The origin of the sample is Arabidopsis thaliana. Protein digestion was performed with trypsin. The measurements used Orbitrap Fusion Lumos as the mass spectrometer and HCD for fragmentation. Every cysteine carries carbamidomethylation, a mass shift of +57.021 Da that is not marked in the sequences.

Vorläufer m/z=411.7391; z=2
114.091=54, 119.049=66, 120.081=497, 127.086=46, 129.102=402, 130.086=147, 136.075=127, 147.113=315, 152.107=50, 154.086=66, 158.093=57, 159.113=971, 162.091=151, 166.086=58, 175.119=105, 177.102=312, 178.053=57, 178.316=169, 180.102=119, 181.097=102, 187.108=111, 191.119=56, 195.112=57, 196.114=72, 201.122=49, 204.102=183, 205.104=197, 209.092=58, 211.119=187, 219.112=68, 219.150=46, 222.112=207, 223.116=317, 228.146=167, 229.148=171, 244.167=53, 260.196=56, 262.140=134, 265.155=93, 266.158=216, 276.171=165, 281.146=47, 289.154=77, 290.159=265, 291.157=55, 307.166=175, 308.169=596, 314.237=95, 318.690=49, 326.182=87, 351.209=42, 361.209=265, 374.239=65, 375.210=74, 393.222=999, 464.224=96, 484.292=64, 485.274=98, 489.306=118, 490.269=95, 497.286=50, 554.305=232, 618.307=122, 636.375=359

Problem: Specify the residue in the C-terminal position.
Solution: Lysine, written K.

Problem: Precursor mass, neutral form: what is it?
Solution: Evaluating 2 × (m/z − 1.00728) gives 821.464 Da.

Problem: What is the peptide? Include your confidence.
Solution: SVFKVDK
Estimated confidence: 0.95
Alternative assignments: none found

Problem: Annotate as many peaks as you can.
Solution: [(147.113, "y1"), (262.140, "y2"), (361.209, "y3"), (489.306, "y4"), (636.375, "y5"), (318.690, "y5++"), (187.108, "b2"), (129.102, "y1-H2O"), (130.086, "y1-NH3"), (159.113, "a2"), (490.269, "int. FKVD"), (120.081, "imm. F")]

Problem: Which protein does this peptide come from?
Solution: Endoglucanase 17 (At4g02290, O81416), residues 184 to 190; it is shared, with other genes numbering 7.

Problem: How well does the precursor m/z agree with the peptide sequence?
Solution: The expected m/z is 411.7396, making the error -1.3 ppm.